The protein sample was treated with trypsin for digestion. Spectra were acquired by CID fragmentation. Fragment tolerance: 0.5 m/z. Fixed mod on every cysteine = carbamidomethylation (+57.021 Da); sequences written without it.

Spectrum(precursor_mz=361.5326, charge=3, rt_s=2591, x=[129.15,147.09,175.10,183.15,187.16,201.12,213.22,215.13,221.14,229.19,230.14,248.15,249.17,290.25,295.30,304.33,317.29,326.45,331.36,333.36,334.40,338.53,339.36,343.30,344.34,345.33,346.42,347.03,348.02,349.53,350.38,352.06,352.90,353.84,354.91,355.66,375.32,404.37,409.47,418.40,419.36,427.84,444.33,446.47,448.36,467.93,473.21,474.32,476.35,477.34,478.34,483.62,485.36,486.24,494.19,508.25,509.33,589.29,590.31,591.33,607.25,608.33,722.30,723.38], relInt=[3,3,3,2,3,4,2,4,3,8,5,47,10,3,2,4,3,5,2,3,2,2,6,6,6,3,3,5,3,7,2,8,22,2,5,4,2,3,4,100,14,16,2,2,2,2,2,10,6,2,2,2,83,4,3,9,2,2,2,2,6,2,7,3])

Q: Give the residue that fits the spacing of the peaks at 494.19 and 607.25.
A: Gap 113.06: leucine or isoleucine (L/I), residue mass 113.08.

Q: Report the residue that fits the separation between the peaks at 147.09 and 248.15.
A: The difference is 101.06, which corresponds to threonine (T), residue mass 101.05.

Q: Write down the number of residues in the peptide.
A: It has 9 residues.

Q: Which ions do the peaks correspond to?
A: 147.09 [y1] | 201.12 [a2] | 229.19 [b2] | 248.15 [y2] | 418.40 [b7(2+)] | 427.84 [y7(2+)] | 485.36 [y8(2+)] | 494.19 [b4] | 607.25 [b5] | 608.33 [b5 13C]

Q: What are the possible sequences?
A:
1) IDQHLIDTK	almost certain

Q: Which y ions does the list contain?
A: y1, y2, y7 and y8.

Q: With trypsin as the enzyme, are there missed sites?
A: Count: 0.

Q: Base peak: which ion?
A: The peak at m/z 418.40 belongs to b7(2+), i.e. the first 7 residues (IDQHLID), charge 2+.

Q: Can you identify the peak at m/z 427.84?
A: The signal at m/z 427.84 corresponds to y7(2+), namely the last 7 residues (QHLIDTK), charge 2+.